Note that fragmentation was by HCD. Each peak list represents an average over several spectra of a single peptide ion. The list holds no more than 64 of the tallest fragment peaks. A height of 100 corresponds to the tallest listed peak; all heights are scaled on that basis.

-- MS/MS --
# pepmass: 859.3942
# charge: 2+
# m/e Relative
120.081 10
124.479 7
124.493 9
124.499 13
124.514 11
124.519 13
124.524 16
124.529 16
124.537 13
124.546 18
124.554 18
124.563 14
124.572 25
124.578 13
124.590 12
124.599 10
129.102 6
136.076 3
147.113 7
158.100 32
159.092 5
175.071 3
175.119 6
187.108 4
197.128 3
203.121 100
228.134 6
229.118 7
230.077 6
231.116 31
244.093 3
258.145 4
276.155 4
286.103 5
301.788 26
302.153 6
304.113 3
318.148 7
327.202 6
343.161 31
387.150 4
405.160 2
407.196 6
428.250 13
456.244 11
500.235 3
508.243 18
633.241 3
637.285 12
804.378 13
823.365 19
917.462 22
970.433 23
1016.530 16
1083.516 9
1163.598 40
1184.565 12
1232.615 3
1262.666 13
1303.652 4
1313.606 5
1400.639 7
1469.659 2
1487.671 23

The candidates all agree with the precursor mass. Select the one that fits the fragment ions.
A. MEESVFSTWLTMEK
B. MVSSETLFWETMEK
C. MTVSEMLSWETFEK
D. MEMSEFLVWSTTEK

It is B, MVSSETLFWETMEK.

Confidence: high
Fragment matches:
120.081  immonium F
129.102  y1-H2O
147.113  y1
159.092  immonium W
203.121  a2
231.116  b2
258.145  y2-H2O
276.155  y2
286.103  int. SSE-H2O
304.113  int. SSE
318.148  b3
405.160  int. SSET
407.196  y3
508.243  y4
637.285  y5
823.365  y6
970.433  y7
1083.516  y8
1184.565  y9
1313.606  y10
1400.639  y11
1469.659  y12-H2O
1487.671  y12